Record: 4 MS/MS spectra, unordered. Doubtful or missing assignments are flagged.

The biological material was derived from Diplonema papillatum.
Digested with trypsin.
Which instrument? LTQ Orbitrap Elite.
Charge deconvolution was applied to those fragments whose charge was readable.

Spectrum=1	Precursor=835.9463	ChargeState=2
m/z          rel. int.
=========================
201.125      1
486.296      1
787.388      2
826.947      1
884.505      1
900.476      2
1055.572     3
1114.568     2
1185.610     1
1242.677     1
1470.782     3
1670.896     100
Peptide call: SLLDKDVLGDEPELK
Reliability: 90%
Runners-up: none
Error: +0.4 ppm
Explained intensity: 96%
Peak annotations: 486.296 -> y4; 787.388 -> y7; 900.476 -> y8; 1114.568 -> y10; 1242.677 -> y11; 1470.782 -> y13; 201.125 -> b2; 1185.610 -> b11; 826.947 -> prec-H2O++; 1670.896 -> prec

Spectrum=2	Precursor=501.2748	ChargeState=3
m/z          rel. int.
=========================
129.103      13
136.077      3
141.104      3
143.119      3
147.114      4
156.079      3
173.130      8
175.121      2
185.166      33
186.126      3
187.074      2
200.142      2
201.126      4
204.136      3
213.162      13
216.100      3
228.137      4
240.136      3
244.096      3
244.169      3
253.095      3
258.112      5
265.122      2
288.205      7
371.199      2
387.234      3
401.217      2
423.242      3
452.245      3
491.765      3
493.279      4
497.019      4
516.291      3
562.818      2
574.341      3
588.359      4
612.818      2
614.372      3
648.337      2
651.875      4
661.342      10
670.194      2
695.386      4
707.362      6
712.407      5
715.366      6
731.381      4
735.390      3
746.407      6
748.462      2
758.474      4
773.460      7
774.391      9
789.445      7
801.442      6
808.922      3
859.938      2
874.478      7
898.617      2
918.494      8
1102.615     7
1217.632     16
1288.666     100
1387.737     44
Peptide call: IVADAIEKPEC[Carbamidomethyl]KK isolated at M+1
Reliability: 99%
Runners-up: none
Explained intensity: 62%
Peak annotations: 147.114 -> y1; 661.342 -> y5; 789.445 -> y6; 918.494 -> y7; 516.291 -> y8++; 1102.615 -> y9; 1217.632 -> y10; 1288.666 -> y11; 1387.737 -> y12; 213.162 -> b2; 712.407 -> b7; 129.103 -> y1-H2O; 452.245 -> b5-H2O; 185.166 -> a2; 187.074 -> AD internal; 258.112 -> ADA internal; 371.199 -> ADAI internal

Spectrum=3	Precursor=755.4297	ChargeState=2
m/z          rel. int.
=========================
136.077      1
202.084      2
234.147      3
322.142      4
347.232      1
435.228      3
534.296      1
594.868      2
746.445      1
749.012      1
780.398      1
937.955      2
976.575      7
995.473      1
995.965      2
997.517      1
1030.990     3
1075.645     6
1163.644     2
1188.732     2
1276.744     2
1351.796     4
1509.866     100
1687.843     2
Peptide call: SAYLVSDKVTVISK
Reliability: 90%
Runners-up: none
Error: -0.1 ppm
Explained intensity: 87%
Peak annotations: 234.147 -> y2; 347.232 -> y3; 976.575 -> y9; 1075.645 -> y10; 1188.732 -> y11; 594.868 -> y11++; 1351.796 -> y12; 322.142 -> b3; 435.228 -> b4; 534.296 -> b5; 1163.644 -> b11; 1509.866 -> prec; 136.077 -> imm(Y)

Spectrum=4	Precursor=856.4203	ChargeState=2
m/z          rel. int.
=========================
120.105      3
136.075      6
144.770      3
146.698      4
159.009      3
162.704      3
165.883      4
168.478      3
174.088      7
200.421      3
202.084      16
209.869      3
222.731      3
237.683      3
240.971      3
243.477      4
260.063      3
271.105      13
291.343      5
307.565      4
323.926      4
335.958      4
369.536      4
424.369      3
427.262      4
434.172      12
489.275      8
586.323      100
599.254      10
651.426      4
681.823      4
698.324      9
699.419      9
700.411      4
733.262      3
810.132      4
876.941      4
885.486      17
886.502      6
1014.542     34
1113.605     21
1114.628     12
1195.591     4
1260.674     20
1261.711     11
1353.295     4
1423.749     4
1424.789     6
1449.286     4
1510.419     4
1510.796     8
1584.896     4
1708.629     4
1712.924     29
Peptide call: NSSYFVEWIPN[Deamidated]NIK
Reliability: 65%
Runners-up: NSSYFVEWIPNN[Deamidated]IK [30%]
Peak annotations (first sequence): 489.275 -> y4; 586.323 -> y5; 699.419 -> y6; 885.486 -> y7; 1014.542 -> y8; 1113.605 -> y9; 1260.674 -> y10; 1423.749 -> y11; 1510.796 -> y12; 202.084 -> b2; 599.254 -> b5; 698.324 -> b6; 271.105 -> b3-H2O; 434.172 -> b4-H2O; 174.088 -> a2; 136.075 -> imm(Y); 700.411 -> y6 isotope; 886.502 -> y7 isotope